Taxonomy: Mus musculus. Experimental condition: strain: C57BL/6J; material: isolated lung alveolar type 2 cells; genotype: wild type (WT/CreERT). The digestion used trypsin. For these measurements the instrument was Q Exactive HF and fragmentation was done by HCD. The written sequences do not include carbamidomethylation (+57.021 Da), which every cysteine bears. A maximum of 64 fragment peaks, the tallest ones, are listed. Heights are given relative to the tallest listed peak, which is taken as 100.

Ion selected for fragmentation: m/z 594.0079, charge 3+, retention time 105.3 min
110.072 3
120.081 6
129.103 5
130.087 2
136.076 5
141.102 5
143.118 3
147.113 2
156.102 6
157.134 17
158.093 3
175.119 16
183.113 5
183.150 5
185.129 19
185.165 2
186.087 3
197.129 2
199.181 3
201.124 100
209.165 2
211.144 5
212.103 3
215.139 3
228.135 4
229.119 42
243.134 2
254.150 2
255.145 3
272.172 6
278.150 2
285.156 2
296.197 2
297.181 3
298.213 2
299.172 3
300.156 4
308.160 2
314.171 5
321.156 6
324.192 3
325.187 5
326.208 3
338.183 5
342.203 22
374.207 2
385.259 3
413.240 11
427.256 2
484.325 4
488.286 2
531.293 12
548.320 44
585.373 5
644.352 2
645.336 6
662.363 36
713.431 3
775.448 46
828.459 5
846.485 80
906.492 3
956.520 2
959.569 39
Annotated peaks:
157.134  a2
158.093  y1-NH3
175.119  y1
185.129  b2
255.145  y2-NH3
272.172  y2
285.156  int. VGQ
299.172  int. GQL
314.171  b3
324.192  int. ELV-H2O
342.203  int. ELV
385.259  y3
427.256  b4
484.325  y4
585.373  y5
713.431  y6
828.459  y7
956.520  y8
Likeliest peptide: ALELVGQLQDQTVLPR
P(correct): 0.99
Error: +7.2 ppm
Bond coverage: 11 of 15
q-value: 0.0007
Observed mass: 1779.002 Da
Order not fixed by the main ion series: A1-L2, V5-L8